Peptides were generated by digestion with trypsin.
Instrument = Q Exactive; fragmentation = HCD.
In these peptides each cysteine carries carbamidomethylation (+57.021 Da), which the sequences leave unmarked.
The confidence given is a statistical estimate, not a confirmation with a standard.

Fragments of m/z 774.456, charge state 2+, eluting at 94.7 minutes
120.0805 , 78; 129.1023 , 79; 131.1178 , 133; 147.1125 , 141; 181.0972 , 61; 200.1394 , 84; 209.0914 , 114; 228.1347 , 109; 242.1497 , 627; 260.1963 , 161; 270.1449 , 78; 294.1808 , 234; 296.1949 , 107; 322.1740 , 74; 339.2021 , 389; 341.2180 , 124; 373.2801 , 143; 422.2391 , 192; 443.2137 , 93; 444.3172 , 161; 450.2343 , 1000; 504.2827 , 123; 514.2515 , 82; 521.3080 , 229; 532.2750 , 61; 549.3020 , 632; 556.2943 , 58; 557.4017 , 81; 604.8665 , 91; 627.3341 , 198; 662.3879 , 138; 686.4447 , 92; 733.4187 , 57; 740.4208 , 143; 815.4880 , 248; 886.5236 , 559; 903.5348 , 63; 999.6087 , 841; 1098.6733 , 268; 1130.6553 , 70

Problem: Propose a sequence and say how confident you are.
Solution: {"(pyro)-QPIQVLAEEIALLK": "very strong"}

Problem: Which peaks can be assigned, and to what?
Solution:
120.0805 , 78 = ?; 129.1023 , 79 = y1-18; 131.1178 , 133 = ?; 147.1125 , 141 = y1; 181.0972 , 61 = a2; 200.1394 , 84 = int. QV-28; 209.0914 , 114 = b2; 228.1347 , 109 = int. QV; 242.1497 , 627 = int. IQ; 260.1963 , 161 = y2; 270.1449 , 78 = ?; 294.1808 , 234 = a3; 296.1949 , 107 = ?; 322.1740 , 74 = b3; 339.2021 , 389 = int. PIQ; 341.2180 , 124 = int. IQV; 373.2801 , 143 = y3; 422.2391 , 192 = a4; 443.2137 , 93 = int. LAEE; 444.3172 , 161 = y4; 450.2343 , 1000 = b4; 504.2827 , 123 = ?; 514.2515 , 82 = ?; 521.3080 , 229 = a5; 532.2750 , 61 = b5-17; 549.3020 , 632 = b5; 556.2943 , 58 = ?; 557.4017 , 81 = y5; 604.8665 , 91 = y11-18(2+); 627.3341 , 198 = ?; 662.3879 , 138 = b6; 686.4447 , 92 = y6; 733.4187 , 57 = b7; 740.4208 , 143 = ?; 815.4880 , 248 = y7; 886.5236 , 559 = y8; 903.5348 , 63 = ?; 999.6087 , 841 = y9; 1098.6733 , 268 = y10; 1130.6553 , 70 = ?

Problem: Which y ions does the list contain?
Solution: y1, y2, y3, y4, y5, y6, y7, y8, y9 and y10.

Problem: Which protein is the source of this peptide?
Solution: Myosin light chain kinase, smooth muscle (PSYICH_LOCUS3362, A0A9P0G9M1), residues 5319 to 5332.

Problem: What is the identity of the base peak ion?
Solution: The peak at m/z 450.2343 is assigned to b4, which represents the first 4 residues (QPIQ), charge 1+.